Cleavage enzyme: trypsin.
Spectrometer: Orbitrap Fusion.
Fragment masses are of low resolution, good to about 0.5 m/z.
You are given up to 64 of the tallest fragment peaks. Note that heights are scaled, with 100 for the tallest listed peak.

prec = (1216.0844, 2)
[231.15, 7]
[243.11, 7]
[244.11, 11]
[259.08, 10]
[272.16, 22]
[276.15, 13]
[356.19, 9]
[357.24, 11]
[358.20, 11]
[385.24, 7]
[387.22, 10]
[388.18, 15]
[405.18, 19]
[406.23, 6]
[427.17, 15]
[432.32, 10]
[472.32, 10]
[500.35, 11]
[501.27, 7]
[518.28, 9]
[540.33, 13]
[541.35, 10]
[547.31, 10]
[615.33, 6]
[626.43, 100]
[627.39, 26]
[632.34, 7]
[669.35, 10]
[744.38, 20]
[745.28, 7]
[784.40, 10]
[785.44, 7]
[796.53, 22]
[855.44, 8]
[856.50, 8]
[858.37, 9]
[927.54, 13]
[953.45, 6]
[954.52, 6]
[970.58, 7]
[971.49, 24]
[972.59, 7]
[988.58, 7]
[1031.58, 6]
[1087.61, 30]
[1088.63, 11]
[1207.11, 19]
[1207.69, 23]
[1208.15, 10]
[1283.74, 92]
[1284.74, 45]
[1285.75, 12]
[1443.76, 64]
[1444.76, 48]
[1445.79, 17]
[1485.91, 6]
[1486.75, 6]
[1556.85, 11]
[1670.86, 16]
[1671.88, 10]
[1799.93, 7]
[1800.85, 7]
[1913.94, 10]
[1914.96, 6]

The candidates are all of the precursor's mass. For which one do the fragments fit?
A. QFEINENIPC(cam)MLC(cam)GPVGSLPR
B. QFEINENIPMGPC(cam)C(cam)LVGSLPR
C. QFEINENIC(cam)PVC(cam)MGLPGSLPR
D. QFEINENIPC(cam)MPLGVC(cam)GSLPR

C

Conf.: 0.99
Peak labels:
272.16 y2+
385.24 y3+
472.32 y4+
626.43 y6+
796.53 y8+
927.54 y9+
1087.61 y10+
1283.74 y12+
1443.76 y13+
1556.85 y14+
1670.86 y15+
1799.93 y16+
1913.94 y17+
276.15 b2+
405.18 b3+
518.28 b4+
632.34 b5+
988.58 b8+
259.08 b2-NH3+
387.22 b3-H2O+
388.18 b3-NH3+
500.35 b4-H2O+
615.33 b5-NH3+
744.38 b6-NH3+
858.37 b7-NH3+
970.58 b8-H2O+
971.49 b8-NH3+
1486.75 b12-H2O+
1207.11 precursor-H2O++
406.23 b3+ isotope
627.39 y6+ isotope
745.28 b6-NH3+ isotope
972.59 b8-NH3+ isotope
1088.63 y10+ isotope
1284.74 y12+ isotope
1444.76 y13+ isotope
1671.88 y15+ isotope
1800.85 y16+ isotope
1914.96 y17+ isotope